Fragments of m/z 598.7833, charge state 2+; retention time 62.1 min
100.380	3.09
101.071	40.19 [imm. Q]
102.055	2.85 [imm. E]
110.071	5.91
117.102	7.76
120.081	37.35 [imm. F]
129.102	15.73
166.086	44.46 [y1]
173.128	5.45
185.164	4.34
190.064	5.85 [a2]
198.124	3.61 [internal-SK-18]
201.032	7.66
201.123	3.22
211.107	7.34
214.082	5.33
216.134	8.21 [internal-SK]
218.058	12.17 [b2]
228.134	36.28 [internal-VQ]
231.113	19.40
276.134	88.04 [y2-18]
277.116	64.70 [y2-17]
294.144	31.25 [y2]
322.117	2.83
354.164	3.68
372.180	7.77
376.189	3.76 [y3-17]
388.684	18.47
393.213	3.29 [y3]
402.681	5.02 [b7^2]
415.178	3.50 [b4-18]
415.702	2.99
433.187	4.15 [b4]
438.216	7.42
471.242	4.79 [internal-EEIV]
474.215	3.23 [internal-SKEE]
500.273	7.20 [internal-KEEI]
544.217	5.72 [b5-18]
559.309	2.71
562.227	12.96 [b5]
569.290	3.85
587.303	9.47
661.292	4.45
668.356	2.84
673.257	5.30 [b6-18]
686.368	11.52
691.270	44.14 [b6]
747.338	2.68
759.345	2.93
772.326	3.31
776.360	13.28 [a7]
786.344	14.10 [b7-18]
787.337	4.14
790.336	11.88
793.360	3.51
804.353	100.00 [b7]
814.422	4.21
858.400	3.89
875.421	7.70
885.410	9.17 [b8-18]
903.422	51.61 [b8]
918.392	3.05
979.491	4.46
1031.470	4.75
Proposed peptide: GC(cam)SKEEIVQF - 99%
Formula: C51H81N13O18S
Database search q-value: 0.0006

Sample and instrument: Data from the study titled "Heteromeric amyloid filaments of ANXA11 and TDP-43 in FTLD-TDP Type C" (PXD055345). Species sampled: Homo sapiens. Recorded for this sample: material: prefrontal cortex, sarkosyl-insoluble filament extract; clinical group: FTLD-TDP type C; extract: sarkosyl-insoluble, chymotrypsin digest; fraction: 1. Digestion enzyme: chymotrypsin. Fragmentation was carried out by HCD, with Q Exactive Plus as the instrument.